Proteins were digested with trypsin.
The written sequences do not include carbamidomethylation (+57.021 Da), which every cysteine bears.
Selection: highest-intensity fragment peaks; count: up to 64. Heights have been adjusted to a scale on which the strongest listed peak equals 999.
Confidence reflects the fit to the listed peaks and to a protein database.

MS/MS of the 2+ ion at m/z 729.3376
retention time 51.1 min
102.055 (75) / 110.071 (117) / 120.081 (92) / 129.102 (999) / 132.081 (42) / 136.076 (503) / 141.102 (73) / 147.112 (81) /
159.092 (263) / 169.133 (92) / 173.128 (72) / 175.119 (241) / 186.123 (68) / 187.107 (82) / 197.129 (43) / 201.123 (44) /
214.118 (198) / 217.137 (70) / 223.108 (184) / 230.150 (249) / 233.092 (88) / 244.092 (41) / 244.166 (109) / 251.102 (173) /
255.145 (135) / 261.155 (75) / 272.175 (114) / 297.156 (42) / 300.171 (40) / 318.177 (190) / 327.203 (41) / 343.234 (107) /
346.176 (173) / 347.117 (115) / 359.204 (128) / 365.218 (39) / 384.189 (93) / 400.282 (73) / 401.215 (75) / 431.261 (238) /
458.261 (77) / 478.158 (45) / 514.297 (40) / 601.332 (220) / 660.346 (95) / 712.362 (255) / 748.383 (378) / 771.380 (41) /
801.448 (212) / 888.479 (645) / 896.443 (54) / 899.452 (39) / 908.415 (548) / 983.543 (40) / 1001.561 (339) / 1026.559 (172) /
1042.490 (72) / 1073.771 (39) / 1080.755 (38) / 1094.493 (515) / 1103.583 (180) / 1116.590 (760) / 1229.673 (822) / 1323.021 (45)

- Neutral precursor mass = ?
  Neutral mass: 1456.661 Da; formula: (m/z − 1.00728) × 2.

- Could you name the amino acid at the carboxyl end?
  The residue is lysine (K).

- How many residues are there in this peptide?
  12 residues long.

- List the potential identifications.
  1) YSIWCSTELGNK: firm

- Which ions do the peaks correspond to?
  102.055 [immonium E], 129.102 [y1-18], 136.076 [immonium Y], 147.112 [y1], 159.092 [immonium W], 223.108 [a2], 233.092 [b2-18], 251.102 [b2], 261.155 [y2], 318.177 [y3], 346.176 [b3-18], 431.261 [y4], 478.158 [CSTE internal], 748.383 [y7], 908.415 [y8], 1094.493 [y9]
Further peaks fit a co-eluting peptide: TKIDLSSLSLPER, 2+, precursor 729.91. Ions: 175.119 [y1], 230.150 [b2], 343.234 [b3], 401.215 [y3], 458.261 [b4], 514.297 [y4], 601.332 [y5], 801.448 [y7], 888.479 [y8], 1001.561 [y9], 1116.590 [y10], 1229.673 [y11]